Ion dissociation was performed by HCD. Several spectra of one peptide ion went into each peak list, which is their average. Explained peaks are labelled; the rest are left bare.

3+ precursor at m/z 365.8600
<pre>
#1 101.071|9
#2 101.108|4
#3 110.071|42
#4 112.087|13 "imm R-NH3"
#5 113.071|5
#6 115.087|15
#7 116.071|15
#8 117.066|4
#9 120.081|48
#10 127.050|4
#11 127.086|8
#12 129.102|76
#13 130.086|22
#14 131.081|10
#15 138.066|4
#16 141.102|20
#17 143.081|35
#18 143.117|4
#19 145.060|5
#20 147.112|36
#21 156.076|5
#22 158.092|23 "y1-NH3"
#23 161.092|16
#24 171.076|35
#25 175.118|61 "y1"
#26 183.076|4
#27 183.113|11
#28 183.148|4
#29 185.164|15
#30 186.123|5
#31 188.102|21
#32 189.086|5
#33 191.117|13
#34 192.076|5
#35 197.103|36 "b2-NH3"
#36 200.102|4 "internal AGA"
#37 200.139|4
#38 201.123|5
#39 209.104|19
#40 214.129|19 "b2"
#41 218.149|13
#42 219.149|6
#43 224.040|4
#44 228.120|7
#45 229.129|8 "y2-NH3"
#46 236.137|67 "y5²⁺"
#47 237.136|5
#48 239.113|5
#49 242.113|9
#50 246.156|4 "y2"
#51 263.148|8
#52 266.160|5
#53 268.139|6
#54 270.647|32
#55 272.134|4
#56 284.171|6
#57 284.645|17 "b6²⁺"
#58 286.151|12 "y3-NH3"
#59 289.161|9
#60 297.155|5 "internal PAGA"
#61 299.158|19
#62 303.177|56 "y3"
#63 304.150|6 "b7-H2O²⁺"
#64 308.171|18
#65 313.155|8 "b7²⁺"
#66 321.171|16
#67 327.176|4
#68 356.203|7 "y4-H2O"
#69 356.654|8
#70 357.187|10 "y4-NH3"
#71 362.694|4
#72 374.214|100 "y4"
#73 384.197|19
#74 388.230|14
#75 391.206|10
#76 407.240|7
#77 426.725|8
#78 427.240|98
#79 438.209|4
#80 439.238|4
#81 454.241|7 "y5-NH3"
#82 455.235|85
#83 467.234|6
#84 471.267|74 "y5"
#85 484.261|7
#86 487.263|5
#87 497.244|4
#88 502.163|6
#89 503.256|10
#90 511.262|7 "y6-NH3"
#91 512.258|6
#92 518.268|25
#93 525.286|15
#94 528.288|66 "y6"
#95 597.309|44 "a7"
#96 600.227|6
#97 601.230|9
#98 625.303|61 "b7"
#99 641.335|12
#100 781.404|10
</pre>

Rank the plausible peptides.
1) GRP(+31.99)GAPGPAGAR (99%)